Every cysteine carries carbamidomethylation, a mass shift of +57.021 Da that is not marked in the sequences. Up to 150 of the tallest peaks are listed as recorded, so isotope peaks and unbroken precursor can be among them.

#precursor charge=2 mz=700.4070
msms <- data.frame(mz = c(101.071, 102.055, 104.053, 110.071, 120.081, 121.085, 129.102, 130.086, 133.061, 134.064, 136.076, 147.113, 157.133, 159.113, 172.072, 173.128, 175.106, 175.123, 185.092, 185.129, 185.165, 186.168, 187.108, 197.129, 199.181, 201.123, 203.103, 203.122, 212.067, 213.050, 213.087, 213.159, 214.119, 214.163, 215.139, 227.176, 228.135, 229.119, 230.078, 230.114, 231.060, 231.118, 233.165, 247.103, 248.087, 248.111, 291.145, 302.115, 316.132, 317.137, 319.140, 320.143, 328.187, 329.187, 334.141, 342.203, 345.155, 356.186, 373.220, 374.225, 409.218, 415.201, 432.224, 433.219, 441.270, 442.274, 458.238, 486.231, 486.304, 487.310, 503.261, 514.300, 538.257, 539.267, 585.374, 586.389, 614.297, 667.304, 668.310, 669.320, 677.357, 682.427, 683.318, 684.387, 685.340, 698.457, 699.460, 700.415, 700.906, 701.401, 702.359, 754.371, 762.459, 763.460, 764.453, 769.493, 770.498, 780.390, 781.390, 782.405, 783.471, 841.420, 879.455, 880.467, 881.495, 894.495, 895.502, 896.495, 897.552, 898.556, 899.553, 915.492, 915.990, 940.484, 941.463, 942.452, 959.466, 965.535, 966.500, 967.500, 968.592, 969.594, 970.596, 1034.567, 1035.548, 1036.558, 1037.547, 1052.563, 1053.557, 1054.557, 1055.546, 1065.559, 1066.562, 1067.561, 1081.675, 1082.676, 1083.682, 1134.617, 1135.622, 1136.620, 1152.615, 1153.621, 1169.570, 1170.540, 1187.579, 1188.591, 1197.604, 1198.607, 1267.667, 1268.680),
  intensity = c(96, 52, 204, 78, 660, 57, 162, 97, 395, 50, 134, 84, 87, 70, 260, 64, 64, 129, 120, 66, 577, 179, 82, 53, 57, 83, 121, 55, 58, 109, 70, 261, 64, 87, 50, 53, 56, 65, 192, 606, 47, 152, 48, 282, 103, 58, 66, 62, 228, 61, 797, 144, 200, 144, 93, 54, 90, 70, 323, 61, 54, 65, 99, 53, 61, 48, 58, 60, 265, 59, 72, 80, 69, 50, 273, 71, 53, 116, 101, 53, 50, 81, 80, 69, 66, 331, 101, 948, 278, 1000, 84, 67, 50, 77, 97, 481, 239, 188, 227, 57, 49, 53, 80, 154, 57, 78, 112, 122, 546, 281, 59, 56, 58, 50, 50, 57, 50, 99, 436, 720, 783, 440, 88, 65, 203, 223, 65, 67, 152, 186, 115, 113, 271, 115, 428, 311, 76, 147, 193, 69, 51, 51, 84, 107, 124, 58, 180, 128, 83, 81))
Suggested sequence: NGFLAQAIVLPTR (0.99)
Modifications: none
Elemental formula: C64H106N18O17
Calculated mass: 1398.7983 Da
Mass error: +0.8 ppm
Intensity explained: 33%
Bond coverage: 9 of 12
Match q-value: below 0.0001
Observed mass: 1398.799 Da
Residues the ladder does not order: N1-G2, P11-R13
Peak labels:
Q immonium	101.071
F immonium	120.081
F immonium+i	121.085
b2	172.072
a3	291.145
b3-17	302.115
b3	319.140
b3+i	320.143
y3	373.220
y3+i	374.225
b4-17	415.201
b4	432.224
b5-17	486.231
y4	486.304
y4+i	487.310
b5	503.261
y5	585.374
b6-17	614.297
y6	698.457
y6+i	699.460
b7	702.359
y7	769.493
y7+i	770.498
b9-18	896.495
y8	897.552
y8+i	898.556
y8+2i	899.553
y9	968.592
y9+i	969.594
y9+2i	970.596
y10	1081.675
y10+i	1082.676
y10+2i	1083.682

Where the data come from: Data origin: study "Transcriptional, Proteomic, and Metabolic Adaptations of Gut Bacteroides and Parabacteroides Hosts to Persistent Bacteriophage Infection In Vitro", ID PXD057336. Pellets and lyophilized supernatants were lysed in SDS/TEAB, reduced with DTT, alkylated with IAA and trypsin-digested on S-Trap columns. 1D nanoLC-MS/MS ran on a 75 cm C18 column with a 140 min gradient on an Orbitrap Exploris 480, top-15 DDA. Protein cleavage by trypsin. Fragmentation by HCD; spectra measured on Orbitrap Exploris 480.